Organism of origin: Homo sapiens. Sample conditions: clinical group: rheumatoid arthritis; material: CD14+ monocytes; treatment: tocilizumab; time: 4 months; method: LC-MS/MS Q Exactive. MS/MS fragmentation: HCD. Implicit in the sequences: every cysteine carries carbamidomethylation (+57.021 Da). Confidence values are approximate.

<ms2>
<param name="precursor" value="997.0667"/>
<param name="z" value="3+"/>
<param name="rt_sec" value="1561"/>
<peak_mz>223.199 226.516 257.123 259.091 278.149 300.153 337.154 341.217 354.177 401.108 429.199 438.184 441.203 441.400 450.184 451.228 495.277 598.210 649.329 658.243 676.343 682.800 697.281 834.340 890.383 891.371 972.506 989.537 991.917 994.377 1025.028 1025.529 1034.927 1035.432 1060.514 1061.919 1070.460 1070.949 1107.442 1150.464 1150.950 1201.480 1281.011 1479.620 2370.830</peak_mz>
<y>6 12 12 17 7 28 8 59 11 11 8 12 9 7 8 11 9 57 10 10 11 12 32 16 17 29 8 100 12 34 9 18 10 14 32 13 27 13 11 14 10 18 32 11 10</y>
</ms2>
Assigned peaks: {"259.091": "internal-EE", "278.149": "y2", "300.153": "b3", "429.199": "b4", "438.184": "y3", "598.210": "y4", "682.800": "y10²⁺", "697.281": "y5", "834.340": "y6", "890.383": "y14²⁺", "994.377": "y7", "1034.927": "y17²⁺", "1035.432": "y17²⁺ M+1", "1061.919": "y18-NH3²⁺", "1070.460": "y18²⁺", "1107.442": "y8", "1150.464": "y19²⁺", "1281.011": "y21²⁺", "1479.620": "y11"}
Leading candidate: GLEECTCASSDGKDDKELCHVCCMK
Certainty: 0.99
Modifications: only the fixed ones
Elemental formula: C115H189N35O46S6
Calculated monoisotopic mass: 2988.1850 Da
Protein match: Disintegrin and metalloproteinase domain-containing protein 10 (ADAM10, O14672)
Order not shown by the fragments: G1-E3, C5-T6, S9-D11, G12-D14, K16-E17, M24-K25